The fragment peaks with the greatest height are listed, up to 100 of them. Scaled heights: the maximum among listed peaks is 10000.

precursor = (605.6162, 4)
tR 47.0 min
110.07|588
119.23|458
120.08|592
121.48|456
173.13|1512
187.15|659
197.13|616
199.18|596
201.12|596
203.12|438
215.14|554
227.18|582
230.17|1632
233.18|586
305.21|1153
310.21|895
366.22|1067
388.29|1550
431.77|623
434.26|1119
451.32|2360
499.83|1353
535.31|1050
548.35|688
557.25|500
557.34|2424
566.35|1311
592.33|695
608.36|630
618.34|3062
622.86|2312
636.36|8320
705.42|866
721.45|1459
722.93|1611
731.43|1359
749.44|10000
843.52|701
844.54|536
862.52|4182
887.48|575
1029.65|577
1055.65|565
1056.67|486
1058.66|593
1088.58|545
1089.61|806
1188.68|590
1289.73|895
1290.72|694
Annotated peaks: 173.13 int. TV-CO; 187.15 int. TI-CO; 197.13 int. TI-H2O; 201.12 int. TV; 215.14 int. TI; 305.21 tag ion; 434.26 b1+; 451.32 y1+; 499.83 y3++; 535.31 b2+; 557.34 y4++; 566.35 y2+; 608.36 a3+; 618.34 b3-H2O+; 622.86 y5++; 636.36 b3+; 721.45 a4+; 722.93 y7++; 731.43 b4-H2O+; 749.44 b4+; 862.52 b5+; 1058.66 b7-H2O+
Leading candidate: (+304.21)-ETTIIITVMDK(+304.21)DK(+304.21)
Probability: 99%
Mods: a TMTpro tag on the N-terminus, a TMTpro tag on K11 and a TMTpro tag on K13
Formula: C89[13C]21H190N18[15N]6O32S
Calculated mass: 2418.4225 Da
Precursor mass error: +5.4 ppm
Share of listed intensity explained: 71%
Bond coverage: 11 of 12
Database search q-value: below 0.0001
Organism: Mus musculus

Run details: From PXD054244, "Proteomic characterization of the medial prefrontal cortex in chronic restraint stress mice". Organism(s): Mus musculus. Recorded for this sample: material: medial prefrontal cortex. The digesting enzyme was trypsin. Analysis was carried out on Orbitrap Fusion Lumos.